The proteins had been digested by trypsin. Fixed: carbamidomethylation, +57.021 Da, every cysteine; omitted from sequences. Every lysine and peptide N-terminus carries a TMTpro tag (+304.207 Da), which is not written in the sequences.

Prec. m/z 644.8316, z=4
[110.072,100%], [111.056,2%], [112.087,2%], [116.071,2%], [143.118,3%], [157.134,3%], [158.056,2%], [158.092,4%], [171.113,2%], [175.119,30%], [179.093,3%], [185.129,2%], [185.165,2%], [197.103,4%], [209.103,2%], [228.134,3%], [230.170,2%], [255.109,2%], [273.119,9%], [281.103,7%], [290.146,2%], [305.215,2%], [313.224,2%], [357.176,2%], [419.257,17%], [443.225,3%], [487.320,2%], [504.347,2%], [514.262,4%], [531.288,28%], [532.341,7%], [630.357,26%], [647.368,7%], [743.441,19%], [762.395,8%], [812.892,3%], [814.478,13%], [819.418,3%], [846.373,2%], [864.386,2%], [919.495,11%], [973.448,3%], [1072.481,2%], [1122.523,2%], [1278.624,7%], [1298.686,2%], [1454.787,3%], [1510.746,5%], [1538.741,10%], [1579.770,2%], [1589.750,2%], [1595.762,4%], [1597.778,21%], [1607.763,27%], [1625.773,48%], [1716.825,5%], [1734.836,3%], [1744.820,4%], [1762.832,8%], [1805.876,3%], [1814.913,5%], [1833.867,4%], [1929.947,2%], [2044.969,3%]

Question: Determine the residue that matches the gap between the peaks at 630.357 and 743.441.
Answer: The gap is 113.084, which matches leucine or isoleucine (L/I), residue mass 113.084.

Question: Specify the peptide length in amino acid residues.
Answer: Residues: 21.

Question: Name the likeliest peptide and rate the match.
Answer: {"NIDDGTSDRPYSHALVAGIDR": 0.99}

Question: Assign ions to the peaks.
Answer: 110.072 imm. H, 1625.773 b12, 175.119 y1, 531.288 y5, 1607.763 b12-H2O, 630.357 y6, 1597.778 a12, 743.441 y7, 419.257 b1, 814.478 y8, 1538.741 b11, 273.119 y2-NH3, 762.395 b4, 1762.832 b13, 647.368 b3, 532.341 b2, 1278.624 b9, 1510.746 a11, 1814.913 y17, 158.092 y1-NH3, 1744.820 b13-H2O, 1833.867 b14, 514.262 y5-NH3, 1454.787 y13, 143.118 internal VA-CO, 157.134 internal AL-CO, 819.418 b5, 443.225 y4-NH3, 1805.876 a14, 1734.836 a13, 2044.969 y19, 228.134 internal VAG, 171.113 internal VA, 1298.686 y12, 112.087 imm. R-NH3, 1122.523 b8, 357.176 internal AGID, 209.103 internal HA, 185.129 internal AL, 305.215 tag ion, 290.146 y2, 504.347 a2, 1929.947 y18

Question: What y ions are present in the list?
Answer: y1, y2, y5, y6, y7, y8, y12, y13, y17, y18 and y19.

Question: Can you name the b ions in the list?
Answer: b1, b2, b3, b4, b5, b8, b9, b11, b12, b13 and b14.